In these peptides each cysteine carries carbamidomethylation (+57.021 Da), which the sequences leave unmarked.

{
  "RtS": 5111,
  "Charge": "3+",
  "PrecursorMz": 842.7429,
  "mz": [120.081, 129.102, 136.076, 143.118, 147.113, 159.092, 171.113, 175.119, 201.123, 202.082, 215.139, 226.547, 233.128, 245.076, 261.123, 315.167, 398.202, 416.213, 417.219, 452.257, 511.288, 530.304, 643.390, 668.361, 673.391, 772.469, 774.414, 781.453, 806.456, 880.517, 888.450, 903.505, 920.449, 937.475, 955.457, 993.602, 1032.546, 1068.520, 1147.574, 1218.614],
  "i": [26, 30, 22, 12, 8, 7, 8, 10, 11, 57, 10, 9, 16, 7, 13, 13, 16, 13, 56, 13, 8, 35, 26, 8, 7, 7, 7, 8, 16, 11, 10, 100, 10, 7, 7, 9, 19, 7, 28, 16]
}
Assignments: 175.12: y1 +R, 417.22: y4 +GNA, 530.30: y5 +I, 643.39: y6 +L, 806.46: y7 +Y, 903.51: y8 +P, 452.26: y8++, 1032.55: y9 +E, 1147.57: y10 +D, 1218.61: y11 +A, 202.08: b2 +SN, 315.17: b3 +I, 416.21: b4 +T, 398.20: b4-H2O, 511.29: b5-H2O, 143.12: int IG-CO, 171.11: int IG, 201.12: int LS, 215.14: int IT, 233.13: int PY-CO, 245.08: int DE, 261.12: int PY, 120.08: Imm-F, 136.08: Imm-Y
Sequence: SNITLSDFAGGSGTADEPYLIGNAR
Match probability: 0.99
Molecular formula: C108H168N30O40 | Precursor error: +1.4 ppm | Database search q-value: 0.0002 | Source protein: GLUG motif-containing protein (Ferpe_1998, H9UEV3) | Position in protein: 447-471 | Observed mass: 2525.207 Da | Order not shown by the fragments: S1-N2, L5-T14, G22-A24

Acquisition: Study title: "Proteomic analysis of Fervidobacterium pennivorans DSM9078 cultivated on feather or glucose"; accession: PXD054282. Organism(s): Fervidobacterium pennivorans DSM 9078. Sample details: strain: DSM 9078; genome: CP003260. The digest was prepared with trypsin. The data come from Orbitrap Exploris 480.